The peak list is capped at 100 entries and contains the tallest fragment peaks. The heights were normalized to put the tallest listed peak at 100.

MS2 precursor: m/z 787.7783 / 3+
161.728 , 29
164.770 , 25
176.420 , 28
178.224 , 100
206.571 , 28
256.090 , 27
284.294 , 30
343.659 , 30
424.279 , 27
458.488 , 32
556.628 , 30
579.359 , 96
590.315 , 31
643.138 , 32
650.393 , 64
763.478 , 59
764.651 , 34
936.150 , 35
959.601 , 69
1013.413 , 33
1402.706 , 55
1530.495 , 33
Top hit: DVLLDVADRYELPVLAPPIPR
Match confidence: possible, 60%
Competing matches: none found
Neutral mass: 2360.313 Da
Fragment ions:
579.359	y5+
959.601	y9+
650.393	y6+
763.478	y7+
1402.706	b12+

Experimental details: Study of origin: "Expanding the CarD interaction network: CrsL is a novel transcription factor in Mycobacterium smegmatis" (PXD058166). Sample origin: Mycolicibacterium smegmatis. Conditions of this sample: material: cells; genotype: CarD-FLAG; treatment: anhydrotetracycline induction; dose: 1 ng/mL anhydrotetracycline; time: stationary phase (24 h); medium: Middlebrook 7H9 with 0.2% glycerol and 0.05% Tween 80; extract: anti-FLAG immunoprecipitation eluate. Peptides were produced with trypsin as the protease. The measurements used Orbitrap Fusion Lumos as the mass spectrometer and HCD for fragmentation.